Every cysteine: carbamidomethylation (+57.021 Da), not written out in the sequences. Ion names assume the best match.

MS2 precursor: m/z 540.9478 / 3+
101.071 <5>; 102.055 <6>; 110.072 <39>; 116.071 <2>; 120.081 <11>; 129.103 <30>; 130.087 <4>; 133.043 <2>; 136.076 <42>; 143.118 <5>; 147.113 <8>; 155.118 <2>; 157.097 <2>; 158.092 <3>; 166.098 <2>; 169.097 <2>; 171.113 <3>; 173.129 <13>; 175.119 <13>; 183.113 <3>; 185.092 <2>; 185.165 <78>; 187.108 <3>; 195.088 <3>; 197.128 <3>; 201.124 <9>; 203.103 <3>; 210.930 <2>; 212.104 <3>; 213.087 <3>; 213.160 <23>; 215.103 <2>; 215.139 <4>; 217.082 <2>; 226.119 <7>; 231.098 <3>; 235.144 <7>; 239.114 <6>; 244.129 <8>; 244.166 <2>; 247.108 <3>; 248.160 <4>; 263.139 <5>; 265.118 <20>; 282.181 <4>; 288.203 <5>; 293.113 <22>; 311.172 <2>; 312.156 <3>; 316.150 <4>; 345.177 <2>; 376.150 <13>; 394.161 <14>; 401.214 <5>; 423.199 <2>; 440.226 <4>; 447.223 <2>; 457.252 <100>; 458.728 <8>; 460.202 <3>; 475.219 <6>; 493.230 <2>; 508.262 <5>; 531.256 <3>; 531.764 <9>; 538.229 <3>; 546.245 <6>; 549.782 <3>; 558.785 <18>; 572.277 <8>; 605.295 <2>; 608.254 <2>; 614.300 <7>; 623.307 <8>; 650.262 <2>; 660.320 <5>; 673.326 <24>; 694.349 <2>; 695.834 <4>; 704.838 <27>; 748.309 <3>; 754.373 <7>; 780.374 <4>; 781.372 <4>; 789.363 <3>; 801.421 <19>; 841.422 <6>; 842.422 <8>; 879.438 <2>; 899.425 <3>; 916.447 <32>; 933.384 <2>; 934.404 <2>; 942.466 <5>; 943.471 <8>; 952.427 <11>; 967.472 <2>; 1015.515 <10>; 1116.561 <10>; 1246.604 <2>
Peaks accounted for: y1 175.119; y4 457.252; y5 572.277; y6 673.326; y7 801.421; y7 2+ 401.214; y8 916.447; y8 2+ 458.728; y9 1015.515; y9 2+ 508.262; y10 1116.561; y10 2+ 558.785; y11 2+ 623.307; y12 2+ 704.838; y13 2+ 754.373; b2 213.160; y1-NH3 158.092; y4-NH3 440.226; y8-NH3 899.425; y10-H2O 2+ 549.782; y11-H2O 2+ 614.300; y12-H2O 2+ 695.834; a2 185.165; internal-TV-CO 173.129; internal-TV-H2O 183.113; internal-DP-CO 185.092; internal-VD-CO 187.108; internal-TV 201.124; internal-ET-CO 203.103; internal-PN 212.104; internal-DP 213.087; internal-VD 215.103; internal-TD 217.082; internal-ET 231.098; internal-VY-CO 235.144; internal-DK 244.129; internal-VY 263.139; internal-YE-CO 265.118; internal-YE 293.113; internal-TVD 316.150; internal-DKT 345.177; internal-YET-H2O 376.150; internal-YET 394.161; internal-DKTD 460.202; internal-VYET 493.230; immonium E 102.055; immonium Y 136.076
Top candidate: IVYETVDKTDPNAR
Reliability: 99%
Calculated monoisotopic mass: 1619.8155 Da; Share of listed intensity explained: 69%; Protein: Uncharacterized protein LOC116293369 (LOC116293369, A0A6P8HJT9); Residues: 5-18; Observed mass: 1619.822 Da

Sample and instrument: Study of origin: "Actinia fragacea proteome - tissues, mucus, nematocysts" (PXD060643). Derived from Actinia fragacea. Sample details: extract: SDT buffer protein extract, trypsin digest. The proteins had been digested by trypsin. Which instrument and fragmentation? Q Exactive HF and HCD.